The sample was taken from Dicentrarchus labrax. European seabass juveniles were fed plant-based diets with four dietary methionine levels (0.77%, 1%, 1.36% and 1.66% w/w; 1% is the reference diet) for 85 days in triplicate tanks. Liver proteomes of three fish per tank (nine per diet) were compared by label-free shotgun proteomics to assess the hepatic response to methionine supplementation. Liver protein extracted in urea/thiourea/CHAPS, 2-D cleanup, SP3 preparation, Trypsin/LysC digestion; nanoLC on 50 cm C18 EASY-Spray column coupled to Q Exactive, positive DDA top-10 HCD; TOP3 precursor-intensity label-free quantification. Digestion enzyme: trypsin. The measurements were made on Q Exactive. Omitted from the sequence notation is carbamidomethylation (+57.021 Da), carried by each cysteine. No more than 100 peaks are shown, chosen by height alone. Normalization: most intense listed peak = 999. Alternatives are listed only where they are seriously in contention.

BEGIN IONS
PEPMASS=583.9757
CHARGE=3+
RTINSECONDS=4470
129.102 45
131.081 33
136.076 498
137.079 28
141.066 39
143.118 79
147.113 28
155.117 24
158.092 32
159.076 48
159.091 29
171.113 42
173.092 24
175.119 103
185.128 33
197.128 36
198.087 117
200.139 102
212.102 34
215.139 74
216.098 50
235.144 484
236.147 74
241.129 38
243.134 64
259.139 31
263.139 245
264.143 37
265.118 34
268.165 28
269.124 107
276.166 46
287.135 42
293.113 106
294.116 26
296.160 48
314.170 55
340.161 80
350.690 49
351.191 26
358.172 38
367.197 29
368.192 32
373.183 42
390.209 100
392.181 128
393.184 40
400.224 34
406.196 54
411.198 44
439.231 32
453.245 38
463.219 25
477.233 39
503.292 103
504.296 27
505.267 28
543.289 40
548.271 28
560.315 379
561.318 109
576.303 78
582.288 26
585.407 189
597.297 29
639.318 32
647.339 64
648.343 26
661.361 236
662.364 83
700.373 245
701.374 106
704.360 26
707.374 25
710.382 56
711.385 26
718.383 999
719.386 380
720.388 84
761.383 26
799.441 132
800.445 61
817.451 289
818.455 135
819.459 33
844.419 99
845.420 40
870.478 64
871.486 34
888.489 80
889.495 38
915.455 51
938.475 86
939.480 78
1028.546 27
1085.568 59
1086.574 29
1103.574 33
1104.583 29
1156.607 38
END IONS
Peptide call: VYELAAGGTAVGTGLNTR
Estimated probability: 99%
Other possibilities: n/a
Molecular formula: C75H124N22O26
Monoisotopic mass: 1748.9057 Da
Matched intensity: 84%
Species: Dicentrarchus labrax
Fragment annotation: y(7) = 718.383; immonium Y = 136.076; a(2) = 235.144; y(7) M+1 = 719.386; y(5) = 560.315; y(8) = 817.451; b(2) = 263.139; y(7)-H2O = 700.373; y(6) = 661.361; y(8) M+1 = 818.455; y(8)-H2O = 799.441; b(3) = 392.181; int NT-H2O = 198.087; y(5) M+1 = 561.318; int YE = 293.113; y(7)-H2O M+1 = 701.374; y(1) = 175.119; y(4) = 503.292; y(3) = 390.209; b(9)-H2O = 844.419; y(7) M+2 = 720.388; y(6) M+1 = 662.364; y(9) = 888.489; int AV-CO = 143.118; b(5) = 576.303; a(2) M+1 = 236.147; int EL-CO = 215.139; int EL = 243.134; y(9)-H2O = 870.478; b(6) = 647.339; y(8)-H2O M+1 = 800.445; y(12)-H2O = 1085.568; int ELA = 314.170; int YEL = 406.196; b(10)-H2O = 915.455; int NT = 216.098; y(7)-H2O 2+ = 350.690; int ELA-H2O = 296.160; int GT = 159.076; y(2) = 276.166; int AV = 171.113; int AGGT = 287.135; y(3)-NH3 = 373.183; y(5)-NH3 = 543.289; b(9)-H2O M+1 = 845.420; b(3) M+1 = 393.184; int YELA = 477.233; int GT-H2O = 141.066; y(9) M+1 = 889.495; y(13)-H2O = 1156.607; b(2) M+1 = 264.143; int YE-CO = 265.118; y(9)-H2O M+1 = 871.486; y(8)-H2O 2+ = 400.224; int LA = 185.128; y(12) = 1103.574; int GT-CO = 131.081; y(8) M+2 = 819.459; y(1)-NH3 = 158.092; y(2)-NH3 = 259.139; y(12)-H2O M+1 = 1086.574; y(12) M+1 = 1104.583; immonium Y M+1 = 137.079; b(4) = 505.267; y(4) M+1 = 504.296; y(11)-H2O = 1028.546; b(7) = 704.360; b(8) = 761.383; int YE M+1 = 294.116; y(7)-H2O 2+ M+1 = 351.191; b(6) M+1 = 648.343; int TA = 173.092